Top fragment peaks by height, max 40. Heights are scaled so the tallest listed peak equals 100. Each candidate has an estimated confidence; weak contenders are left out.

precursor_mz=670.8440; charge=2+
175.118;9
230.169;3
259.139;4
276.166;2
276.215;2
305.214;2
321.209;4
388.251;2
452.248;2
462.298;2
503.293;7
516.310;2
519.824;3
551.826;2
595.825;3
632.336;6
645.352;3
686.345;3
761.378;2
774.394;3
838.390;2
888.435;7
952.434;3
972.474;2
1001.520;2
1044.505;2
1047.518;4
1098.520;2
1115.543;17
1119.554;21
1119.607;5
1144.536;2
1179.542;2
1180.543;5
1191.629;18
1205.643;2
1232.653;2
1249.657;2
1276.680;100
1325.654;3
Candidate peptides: {"[TMTpro]-M[Oxidation]QEENITR": 0.99}
Mods: a TMTpro tag on the N-terminus and oxidation on M1; Bond coverage: 7 of 7; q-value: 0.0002; Source protein: DNA-directed RNA polymerases I, II, and III subunit RPABC1 (Polr2e, Q80UW8); Protein's organism: Mus musculus; Measured neutral mass: 1339.673 Da
Matched peaks: 175.118 [y1] | 276.166 [y2] | 503.293 [y4] | 632.336 [y5] | 761.378 [y6] | 452.248 [b1] | 838.390 [b4] | 952.434 [b5] | 259.139 [y2-NH3] | 516.310 [b2-CH4SO] | 645.352 [b3-CH4SO] | 774.394 [b4-CH4SO] | 888.435 [b5-CH4SO] | 1001.520 [b6-CH4SO] | 1047.518 [b6-H2O] | 305.214 [intact tag]

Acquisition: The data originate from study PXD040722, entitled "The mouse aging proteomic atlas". Organism: Mus musculus. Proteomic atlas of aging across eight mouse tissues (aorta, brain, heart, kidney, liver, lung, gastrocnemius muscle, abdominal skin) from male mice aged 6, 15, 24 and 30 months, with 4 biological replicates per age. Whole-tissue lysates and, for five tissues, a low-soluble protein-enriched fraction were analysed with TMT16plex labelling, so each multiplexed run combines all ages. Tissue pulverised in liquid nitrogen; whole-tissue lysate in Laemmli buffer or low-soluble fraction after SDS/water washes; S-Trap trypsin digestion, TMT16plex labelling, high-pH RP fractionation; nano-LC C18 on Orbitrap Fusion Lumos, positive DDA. Recorded for this sample: strain: C57BL/6J; genotype: wild type; mixed in run: ages 6, 15, 24 and 30 months. Digested with trypsin. The mass spectrometer used for acquisition was Orbitrap Fusion Lumos.